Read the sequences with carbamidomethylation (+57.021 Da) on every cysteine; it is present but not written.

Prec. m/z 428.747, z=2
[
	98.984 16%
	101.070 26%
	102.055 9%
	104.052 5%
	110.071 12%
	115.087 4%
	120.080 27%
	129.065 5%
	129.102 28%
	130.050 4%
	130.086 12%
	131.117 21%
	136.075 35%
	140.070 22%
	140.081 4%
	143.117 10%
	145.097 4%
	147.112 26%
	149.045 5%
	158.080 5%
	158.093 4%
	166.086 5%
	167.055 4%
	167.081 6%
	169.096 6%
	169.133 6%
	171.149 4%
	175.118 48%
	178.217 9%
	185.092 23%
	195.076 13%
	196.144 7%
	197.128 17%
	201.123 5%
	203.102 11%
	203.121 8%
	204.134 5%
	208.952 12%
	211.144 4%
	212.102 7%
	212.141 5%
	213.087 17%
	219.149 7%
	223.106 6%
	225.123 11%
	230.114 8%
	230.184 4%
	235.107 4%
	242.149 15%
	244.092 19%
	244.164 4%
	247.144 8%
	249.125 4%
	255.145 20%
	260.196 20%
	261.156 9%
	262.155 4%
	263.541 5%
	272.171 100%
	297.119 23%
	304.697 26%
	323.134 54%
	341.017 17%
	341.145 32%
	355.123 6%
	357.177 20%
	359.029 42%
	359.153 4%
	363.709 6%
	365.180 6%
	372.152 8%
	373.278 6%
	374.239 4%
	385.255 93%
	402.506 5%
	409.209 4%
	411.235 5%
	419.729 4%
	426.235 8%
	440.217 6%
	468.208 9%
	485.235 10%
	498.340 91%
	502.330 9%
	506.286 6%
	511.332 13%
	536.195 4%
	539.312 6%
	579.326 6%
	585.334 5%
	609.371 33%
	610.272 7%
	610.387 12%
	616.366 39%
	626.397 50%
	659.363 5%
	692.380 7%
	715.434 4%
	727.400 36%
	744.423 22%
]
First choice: ETQILPR, 99%
Formula: C37H65N11O12
Intensity explained: 36%
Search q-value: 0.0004
From protein: Intermembrane lipid transfer protein VPS13C (VPS13C, Q709C8)
Protein's organism: Homo sapiens
Order taken from the database: E1-T2
Marked peaks:
| m/z | ion |
|---|---|
| 272.171 | y2 |
| 385.255 | y3 |
| 498.340 | y4 |
| 626.397 | y5 |
| 175.118 | y1 |
| 609.371 | y5-NH3 |
| 341.145 | b3-H2O |
| 101.070 | imm(Q) |
| 255.145 | y2-NH3 |
| 213.087 | b2-H2O |
| 203.102 | a2 |
| 102.055 | a1 |
| 359.153 | b3 |
| 158.093 | y1-NH3 |
Probably mixed in: LQNEILK/2 at m/z 429.26, with y1 147.112, b2 242.149, y2 260.196, y3 373.278, b4 485.235, y5 616.366, y6 744.423

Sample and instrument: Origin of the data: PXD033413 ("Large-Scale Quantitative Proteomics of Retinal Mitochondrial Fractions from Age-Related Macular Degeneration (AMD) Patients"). Organism: Homo sapiens. Sample details: material: retinal pigment epithelium, organelle-enriched fraction; clinical group: no AMD (Minnesota Grading System stage 1). The digestion used trypsin. The instrument used was Orbitrap Fusion Lumos.